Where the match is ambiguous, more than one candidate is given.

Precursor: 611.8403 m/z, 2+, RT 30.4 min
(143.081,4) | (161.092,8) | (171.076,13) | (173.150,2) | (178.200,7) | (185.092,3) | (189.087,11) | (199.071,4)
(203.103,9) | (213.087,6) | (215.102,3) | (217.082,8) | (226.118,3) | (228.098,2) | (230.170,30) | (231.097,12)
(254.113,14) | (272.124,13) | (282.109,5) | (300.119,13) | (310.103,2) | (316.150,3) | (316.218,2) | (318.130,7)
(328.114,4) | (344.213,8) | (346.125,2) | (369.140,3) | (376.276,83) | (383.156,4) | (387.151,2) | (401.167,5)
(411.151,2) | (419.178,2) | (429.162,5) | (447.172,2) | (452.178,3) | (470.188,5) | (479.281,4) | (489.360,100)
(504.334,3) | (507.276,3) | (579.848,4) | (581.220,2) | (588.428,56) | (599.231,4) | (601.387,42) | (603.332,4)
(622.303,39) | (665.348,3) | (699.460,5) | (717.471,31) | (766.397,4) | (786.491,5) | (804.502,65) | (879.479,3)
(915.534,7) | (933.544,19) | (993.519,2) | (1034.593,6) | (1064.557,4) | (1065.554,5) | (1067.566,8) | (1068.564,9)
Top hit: TSTESEVLK(+229.16)
Confidence: 99%
Calculated mass: 1221.6655 Da; Error: +0.4 ppm; Explained intensity: 71%; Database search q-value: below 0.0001; Source protein: C-1-tetrahydrofolate synthase, cytoplasmic (Mthfd1, Q922D8); Location: 75-83; Taxon: Mus musculus
Fragment annotation:
(143.081,4) "unassigned" | (161.092,8) "a2" | (171.076,13) "b2-18" | (173.150,2) "unassigned" | (178.200,7) "unassigned" | (185.092,3) "unassigned" | (189.087,11) "b2" | (199.071,4) "int ES-18"
(203.103,9) "int TE-28" | (213.087,6) "int TE-18" | (215.102,3) "unassigned" | (217.082,8) "int ES" | (226.118,3) "unassigned" | (228.098,2) "unassigned" | (230.170,30) "cleaved tag" | (231.097,12) "int TE"
(254.113,14) "unassigned" | (272.124,13) "b3-18" | (282.109,5) "unassigned" | (300.119,13) "int STE-18" | (310.103,2) "unassigned" | (316.150,3) "int SEV" | (316.218,2) "unassigned" | (318.130,7) "int STE"
(328.114,4) "int ESE-18" | (344.213,8) "unassigned" | (346.125,2) "int ESE" | (369.140,3) "unassigned" | (376.276,83) "y1" | (383.156,4) "unassigned" | (387.151,2) "unassigned" | (401.167,5) "b4-18"
(411.151,2) "unassigned" | (419.178,2) "b4" | (429.162,5) "unassigned" | (447.172,2) "int TESE" | (452.178,3) "unassigned" | (470.188,5) "unassigned" | (479.281,4) "unassigned" | (489.360,100) "y2"
(504.334,3) "unassigned" | (507.276,3) "unassigned" | (579.848,4) "unassigned" | (581.220,2) "unassigned" | (588.428,56) "y3" | (599.231,4) "unassigned" | (601.387,42) "unassigned" | (603.332,4) "parent-17(2+)"
(622.303,39) "unassigned" | (665.348,3) "unassigned" | (699.460,5) "y4-18" | (717.471,31) "y4" | (766.397,4) "unassigned" | (786.491,5) "y5-18" | (804.502,65) "y5" | (879.479,3) "unassigned"
(915.534,7) "y6-18" | (933.544,19) "y6" | (993.519,2) "unassigned" | (1034.593,6) "y7" | (1064.557,4) "unassigned" | (1065.554,5) "unassigned" | (1067.566,8) "unassigned" | (1068.564,9) "unassigned"

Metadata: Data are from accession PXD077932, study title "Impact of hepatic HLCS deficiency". The analysed material came from Mus musculus. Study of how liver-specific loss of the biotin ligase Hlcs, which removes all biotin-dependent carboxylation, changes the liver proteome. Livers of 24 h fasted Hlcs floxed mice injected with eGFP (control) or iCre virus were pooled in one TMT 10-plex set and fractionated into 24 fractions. The protease here was trypsin. For these measurements the instrument was Orbitrap Fusion Lumos and fragmentation was done by HCD.